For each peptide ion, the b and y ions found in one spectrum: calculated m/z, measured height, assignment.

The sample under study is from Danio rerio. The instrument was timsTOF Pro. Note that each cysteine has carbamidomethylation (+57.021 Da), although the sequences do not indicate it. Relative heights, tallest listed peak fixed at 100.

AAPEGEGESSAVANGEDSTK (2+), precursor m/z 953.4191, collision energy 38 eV
m/z 369.1768 intensité 28 "b4"
m/z 450.2195 intensité 52 "y4"
m/z 555.2409 intensité 100 "b6"
m/z 612.2624 intensité 55 "b7"
m/z 636.2835 intensité 61 "y6"
m/z 741.3050 intensité 35 "b8"
m/z 750.3264 intensité 68 "y7"
m/z 821.3635 intensité 61 "y8"
m/z 828.3370 intensité 33 "b9"
m/z 915.3690 intensité 27 "b10"
m/z 920.4319 intensité 46 "y9"
m/z 986.4061 intensité 29 "b11"
m/z 991.4691 intensité 28 "y10"
m/z 1078.5011 intensité 46 "y11"
m/z 1085.4746 intensité 27 "b12"
m/z 1156.5117 intensité 11 "b13"
m/z 1270.5546 intensité 32 "b14"
m/z 1351.5972 intensité 22 "y14"
m/z 1658.6776 intensité 30 "b18"

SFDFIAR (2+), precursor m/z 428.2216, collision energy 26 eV
m/z 246.1561 intensité 27 "y2"
m/z 350.1347 intensité 29 "b3"
m/z 359.2401 intensité 31 "y3"
m/z 506.3085 intensité 14 "y4"
m/z 621.3355 intensité 100 "y5"
m/z 768.4039 intensité 12 "y6"

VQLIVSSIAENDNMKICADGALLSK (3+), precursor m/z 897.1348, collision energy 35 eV
m/z 228.1343 intensité 67 "b2"
m/z 234.1448 intensité 31 "y2"
m/z 341.2183 intensité 100 "b3"
m/z 347.2289 intensité 14 "y3"
m/z 454.3024 intensité 63 "b4"
m/z 460.3130 intensité 73 "y4"
m/z 553.3708 intensité 50 "b5"
m/z 588.3263 intensité 81 "y11++"
m/z 588.3715 intensité 26 "y6"
m/z 640.4028 intensité 31 "b6"
m/z 703.3985 intensité 12 "y7"
m/z 710.8680 intensité 87 "y13++"
m/z 727.4349 intensité 29 "b7"
m/z 774.4356 intensité 29 "y8"
m/z 840.5189 intensité 53 "b8"
m/z 889.9242 intensité 51 "y16++"
m/z 911.5560 intensité 15 "b9"
m/z 925.4427 intensité 92 "y17++"
m/z 934.4662 intensité 31 "y9"
m/z 981.9848 intensité 66 "y18++"
m/z 1025.5009 intensité 60 "y19++"
m/z 1069.0168 intensité 57 "y20++"
m/z 1118.5510 intensité 23 "y21++"
m/z 1175.0930 intensité 44 "y22++"
m/z 1175.6453 intensité 83 "y11"
m/z 1231.6351 intensité 12 "y23++"

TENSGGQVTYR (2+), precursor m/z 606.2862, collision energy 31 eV
m/z 345.1405 intensité 34 "b3"
m/z 439.2299 intensité 100 "y3"
m/z 538.2984 intensité 97 "y4"
m/z 780.3999 intensité 100 "y7"
m/z 981.4749 intensité 58 "y9"

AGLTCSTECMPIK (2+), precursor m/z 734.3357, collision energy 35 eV
m/z 242.1499 intensité 41 "b3"
m/z 260.1969 intensité 38 "y2"
m/z 343.1976 intensité 100 "b4"
m/z 357.2496 intensité 89 "y3"
m/z 488.2901 intensité 75 "y4"
m/z 503.2282 intensité 38 "b5"
m/z 590.2603 intensité 25 "b6"
m/z 648.3207 intensité 61 "y5"
m/z 777.3633 intensité 61 "y6"
m/z 820.3505 intensité 30 "b8"
m/z 878.4110 intensité 34 "y7"
m/z 965.4431 intensité 46 "y8"
m/z 980.3812 intensité 19 "b9"
m/z 1111.4216 intensité 8 "b10"
m/z 1125.4738 intensité 39 "y9"
m/z 1226.5214 intensité 32 "y10"
m/z 1321.5585 intensité 25 "b12"

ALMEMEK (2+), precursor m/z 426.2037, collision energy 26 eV
m/z 147.1128 intensité 27 "y1"
m/z 276.1554 intensité 17 "y2"
m/z 407.1959 intensité 39 "y3"
m/z 445.2115 intensité 19 "b4"
m/z 536.2385 intensité 100 "y4"
m/z 667.2789 intensité 61 "y5"
m/z 780.3630 intensité 29 "y6"

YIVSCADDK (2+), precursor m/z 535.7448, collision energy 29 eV
m/z 262.1397 intensité 53 "y2"
m/z 277.1547 intensité 50 "b2"
m/z 377.1667 intensité 79 "y3"
m/z 448.2038 intensité 80 "y4"
m/z 608.2344 intensité 28 "y5"
m/z 695.2665 intensité 79 "y6"
m/z 794.3349 intensité 100 "y7"
m/z 907.4189 intensité 16 "y8"

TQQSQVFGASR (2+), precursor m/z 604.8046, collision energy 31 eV
m/z 333.1881 intensité 53 "y3"
m/z 358.1721 intensité 70 "b3"
m/z 390.2096 intensité 77 "y4"
m/z 445.2041 intensité 39 "b4"
m/z 537.2780 intensité 100 "y5"
m/z 636.3464 intensité 54 "y6"
m/z 672.3311 intensité 11 "b6"
m/z 764.4050 intensité 75 "y7"
m/z 851.4370 intensité 62 "y8"
m/z 979.4955 intensité 52 "y9"

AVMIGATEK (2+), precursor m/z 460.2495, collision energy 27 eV
m/z 276.1554 intensité 37 "y2"
m/z 302.1533 intensité 19 "b3"
m/z 377.2031 intensité 37 "y3"
m/z 415.2374 intensité 30 "b4"
m/z 448.2402 intensité 45 "y4"
m/z 472.2588 intensité 24 "b5"
m/z 505.2617 intensité 100 "y5"
m/z 618.3457 intensité 32 "y6"
m/z 749.3862 intensité 36 "y7"

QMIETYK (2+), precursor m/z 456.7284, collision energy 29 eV
m/z 310.1761 intensité 46 "y2"
m/z 373.1904 intensité 12 "b3"
m/z 411.2238 intensité 62 "y3"
m/z 540.2664 intensité 100 "y4"
m/z 603.2807 intensité 11 "b5"
m/z 653.3505 intensité 48 "y5"
m/z 784.3909 intensité 33 "y6"